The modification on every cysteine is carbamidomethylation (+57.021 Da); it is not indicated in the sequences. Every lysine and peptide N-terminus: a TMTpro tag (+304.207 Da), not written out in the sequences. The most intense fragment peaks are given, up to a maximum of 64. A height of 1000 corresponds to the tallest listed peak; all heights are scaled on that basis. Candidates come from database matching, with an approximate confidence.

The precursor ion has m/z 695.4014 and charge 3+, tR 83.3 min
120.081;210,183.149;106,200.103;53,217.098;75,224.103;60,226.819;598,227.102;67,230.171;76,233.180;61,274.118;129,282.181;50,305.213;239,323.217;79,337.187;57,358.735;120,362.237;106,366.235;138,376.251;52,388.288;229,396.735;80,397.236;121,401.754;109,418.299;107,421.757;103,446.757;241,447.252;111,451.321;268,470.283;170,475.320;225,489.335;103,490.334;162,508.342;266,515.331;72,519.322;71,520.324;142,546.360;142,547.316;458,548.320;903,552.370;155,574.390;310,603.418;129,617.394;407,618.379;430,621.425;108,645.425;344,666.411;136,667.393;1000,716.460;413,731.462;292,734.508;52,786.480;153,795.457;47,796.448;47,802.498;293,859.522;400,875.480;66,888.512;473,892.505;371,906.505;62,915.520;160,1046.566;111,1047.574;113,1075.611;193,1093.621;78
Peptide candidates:
- IAELAGFSVPENTK	almost certain
Calculated monoisotopic mass: 2083.1811 Da | Precursor mass error: +0.6 ppm | Neutral mass: 2083.182 Da
Explained peaks:
  451.321 y1
  552.370 y2
  666.411 y3
  795.457 y4
  892.505 y5
  446.757 y5++
  418.299 b1
  489.335 b2
  618.379 b3
  731.462 b4
  802.498 b5
  859.522 b6
  1093.621 b8
  875.480 y5-NH3
  1075.611 b8-H2O
  120.081 F immonium
  305.213 whole tag
Likely co-fragmented peptide: GLVAM(+15.99)NMMEGTLVQIR (3+), giving b2 475.320, y4 515.331, b3 574.390, b4 645.425, y7 786.480, b6 906.505, y8 915.520, y9 1046.566

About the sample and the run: Proteins were subjected to digestion with trypsin. The mass spectrometer used for acquisition was Orbitrap Fusion Lumos.